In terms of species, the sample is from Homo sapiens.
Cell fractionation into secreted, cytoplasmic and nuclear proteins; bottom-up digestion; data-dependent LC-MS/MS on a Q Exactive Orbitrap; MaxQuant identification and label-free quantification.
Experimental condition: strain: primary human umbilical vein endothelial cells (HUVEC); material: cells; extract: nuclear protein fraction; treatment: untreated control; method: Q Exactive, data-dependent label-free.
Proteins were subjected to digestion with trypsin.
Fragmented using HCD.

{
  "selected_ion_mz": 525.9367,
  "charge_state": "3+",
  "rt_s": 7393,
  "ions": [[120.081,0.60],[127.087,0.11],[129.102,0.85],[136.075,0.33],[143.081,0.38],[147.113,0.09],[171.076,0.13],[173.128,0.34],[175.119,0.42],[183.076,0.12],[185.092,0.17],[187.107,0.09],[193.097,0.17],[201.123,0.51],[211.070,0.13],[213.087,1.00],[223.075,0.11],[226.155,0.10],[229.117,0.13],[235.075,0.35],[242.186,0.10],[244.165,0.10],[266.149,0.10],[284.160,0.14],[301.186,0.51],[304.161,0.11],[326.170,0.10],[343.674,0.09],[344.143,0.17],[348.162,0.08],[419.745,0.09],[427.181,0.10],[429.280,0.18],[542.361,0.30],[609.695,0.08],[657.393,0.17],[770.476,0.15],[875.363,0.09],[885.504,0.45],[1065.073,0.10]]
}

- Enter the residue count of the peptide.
  The peptide is 14 residues long.

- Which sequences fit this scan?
  * ISMPDFDLN[Deamidated]LKGPK, probable, 90%

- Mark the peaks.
  147.11: y1
244.17: y2
301.19: y3
429.28: y4
542.36: y5
657.39: y6
770.48: y7
885.50: y8
201.12: b2
129.10: y1-H2O
226.16: y2-H2O
284.16: y3-NH3
173.13: a2
344.14: internal-DLN[Deamidated]
120.08: immonium F

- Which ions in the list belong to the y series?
  y1, y2, y3, y4, y5, y6, y7 and y8.

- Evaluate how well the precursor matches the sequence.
  The calculated m/z comes out at 525.9411, for an error of -8.3 ppm.

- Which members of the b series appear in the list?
  b2.